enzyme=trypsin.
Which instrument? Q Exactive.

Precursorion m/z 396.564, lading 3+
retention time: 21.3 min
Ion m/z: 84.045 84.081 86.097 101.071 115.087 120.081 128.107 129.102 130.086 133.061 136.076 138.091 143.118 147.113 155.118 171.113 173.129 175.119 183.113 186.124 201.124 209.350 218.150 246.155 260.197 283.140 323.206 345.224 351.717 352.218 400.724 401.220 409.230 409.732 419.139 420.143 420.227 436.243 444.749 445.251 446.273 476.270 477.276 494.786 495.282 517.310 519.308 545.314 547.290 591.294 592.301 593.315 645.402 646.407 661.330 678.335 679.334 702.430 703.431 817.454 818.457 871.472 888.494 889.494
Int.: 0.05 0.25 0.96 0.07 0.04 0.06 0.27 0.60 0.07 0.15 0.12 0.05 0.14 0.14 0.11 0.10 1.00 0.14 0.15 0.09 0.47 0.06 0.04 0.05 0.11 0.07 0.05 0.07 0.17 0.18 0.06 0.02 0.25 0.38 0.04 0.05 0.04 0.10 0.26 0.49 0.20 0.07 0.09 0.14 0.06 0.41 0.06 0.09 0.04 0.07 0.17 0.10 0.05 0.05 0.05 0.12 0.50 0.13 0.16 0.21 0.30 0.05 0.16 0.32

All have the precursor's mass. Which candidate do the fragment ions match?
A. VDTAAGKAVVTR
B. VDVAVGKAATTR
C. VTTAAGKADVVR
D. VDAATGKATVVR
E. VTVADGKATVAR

Answer: E (VTVADGKATVAR). b and y ions with a match: 1 for A, 1 for B, 2 for C, 1 for D and 14 for E.

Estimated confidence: 99%
Fragment assignments:
84.081	imm. K-17
173.129	a2
175.119	y1
183.113	b2-18
201.124	b2
246.155	y2
323.206	y6^2
345.224	y3
351.717	y7^2
409.230	y8^2
444.749	y9^2
446.273	y4
517.310	y5
645.402	y6
702.430	y7
817.454	y8
871.472	y9-17
888.494	y9